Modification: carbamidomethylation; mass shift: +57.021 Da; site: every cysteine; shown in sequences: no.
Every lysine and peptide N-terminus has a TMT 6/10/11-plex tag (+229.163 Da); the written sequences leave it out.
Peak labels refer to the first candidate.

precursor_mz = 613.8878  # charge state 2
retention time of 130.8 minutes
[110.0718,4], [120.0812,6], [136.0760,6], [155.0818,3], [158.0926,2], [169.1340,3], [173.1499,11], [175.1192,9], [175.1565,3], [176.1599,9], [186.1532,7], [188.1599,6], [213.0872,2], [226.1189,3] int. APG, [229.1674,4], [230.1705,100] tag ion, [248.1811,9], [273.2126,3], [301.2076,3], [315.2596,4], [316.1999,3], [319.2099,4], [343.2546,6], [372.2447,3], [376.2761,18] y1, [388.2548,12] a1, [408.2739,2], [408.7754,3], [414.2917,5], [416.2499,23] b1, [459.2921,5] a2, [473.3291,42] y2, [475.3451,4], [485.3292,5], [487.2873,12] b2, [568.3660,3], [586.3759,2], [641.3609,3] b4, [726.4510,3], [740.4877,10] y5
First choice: WAPGLPK (prob. 0.98)
Molecular formula: C54[13C]8H97N11[15N]2O12; Error: +1.8 ppm; Matched intensity: 62%; Bonds covered: 5 of 6; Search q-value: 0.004; Cleavage: one end was not made by the enzyme; Order not fixed by the main ion series: P3-G4

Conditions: Proteolysis was carried out with trypsin. The spectra come from Q Exactive HF, and fragmentation was by HCD.